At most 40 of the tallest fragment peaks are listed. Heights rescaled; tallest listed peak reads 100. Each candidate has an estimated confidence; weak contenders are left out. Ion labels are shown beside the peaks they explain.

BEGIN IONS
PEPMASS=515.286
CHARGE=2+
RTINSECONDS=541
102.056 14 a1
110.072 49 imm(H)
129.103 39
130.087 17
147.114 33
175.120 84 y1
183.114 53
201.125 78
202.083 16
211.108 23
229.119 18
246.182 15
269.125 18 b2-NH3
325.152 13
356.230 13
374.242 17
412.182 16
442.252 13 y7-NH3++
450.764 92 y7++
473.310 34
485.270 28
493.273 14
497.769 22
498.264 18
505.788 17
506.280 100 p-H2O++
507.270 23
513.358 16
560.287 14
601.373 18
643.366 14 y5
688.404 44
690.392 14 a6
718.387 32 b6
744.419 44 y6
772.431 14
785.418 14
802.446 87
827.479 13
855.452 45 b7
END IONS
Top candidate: ERTAFIHR (confident, 98%)
Theoretical neutral mass: 1028.5516 Da
Backbone bonds with an ion: 5 of 7
Specificity: one end was not made by the enzyme

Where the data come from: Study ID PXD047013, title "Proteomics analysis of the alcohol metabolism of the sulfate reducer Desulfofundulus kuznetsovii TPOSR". Taxonomy: Desulfofundulus sp. TPOSR. Sample conditions: strain: TPOSR (DSM 110707); genome: GCF_011393055.1; material: cells; time: mid-exponential phase. Enzyme used for proteolysis: trypsin. These are HCD spectra acquired on Orbitrap Exploris 480.